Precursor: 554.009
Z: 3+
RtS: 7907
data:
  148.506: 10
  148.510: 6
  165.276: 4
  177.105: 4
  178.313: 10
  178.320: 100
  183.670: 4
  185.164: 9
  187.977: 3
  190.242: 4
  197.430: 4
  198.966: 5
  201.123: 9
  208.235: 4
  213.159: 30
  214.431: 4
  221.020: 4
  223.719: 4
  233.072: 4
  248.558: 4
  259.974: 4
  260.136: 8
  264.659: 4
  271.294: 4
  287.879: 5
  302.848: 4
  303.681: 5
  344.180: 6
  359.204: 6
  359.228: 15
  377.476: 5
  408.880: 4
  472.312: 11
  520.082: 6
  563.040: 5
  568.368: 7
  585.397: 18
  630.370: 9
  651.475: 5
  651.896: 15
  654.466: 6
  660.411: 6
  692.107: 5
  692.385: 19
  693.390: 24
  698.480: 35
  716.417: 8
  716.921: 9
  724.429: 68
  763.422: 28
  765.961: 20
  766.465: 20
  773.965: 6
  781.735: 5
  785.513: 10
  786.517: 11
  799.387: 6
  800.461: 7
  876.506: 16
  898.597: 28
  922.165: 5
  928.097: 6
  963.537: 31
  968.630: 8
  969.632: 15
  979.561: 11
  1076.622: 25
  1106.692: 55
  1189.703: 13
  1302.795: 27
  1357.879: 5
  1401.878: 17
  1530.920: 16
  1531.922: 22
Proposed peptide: IVELLLSIAHVPVEK 99%
Cleavages seen: 13 of 14; Stretches of unproven order: V11-P12
Fragment annotation: a2 at 185.164 | internal LS at 201.123 | b2 at 213.159 | z2 at 260.136 | z3 at 359.204 | c3 at 359.228 | c4 at 472.312 | b5 at 568.368 | c5 at 585.397 | z12 2+ at 651.896 | z6 at 692.385 | z6+H at 693.390 | c6 at 698.480 | z13 2+ at 716.417 | z13 2+ isotope at 716.921 | y13 2+ at 724.429 | z7 at 763.422 | c14 2+ at 765.961 | c14 2+ isotope at 766.465 | y14 2+ at 773.965 | c7 at 785.513 | z8 at 876.506 | c8 at 898.597 | z9 at 963.537 | c9-H at 968.630 | c9 at 969.632 | y9 at 979.561 | z10 at 1076.622 | c10 at 1106.692 | z11 at 1189.703 | c13 at 1401.878 | c14 at 1530.920 | c14 isotope at 1531.922

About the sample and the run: The sample: organism: Homo sapiens; method: Orbitrap Fusion Lumos, trypsin digest, EThcD. Enzymatic digestion was performed using trypsin. Peptide fragmentation: EThcD.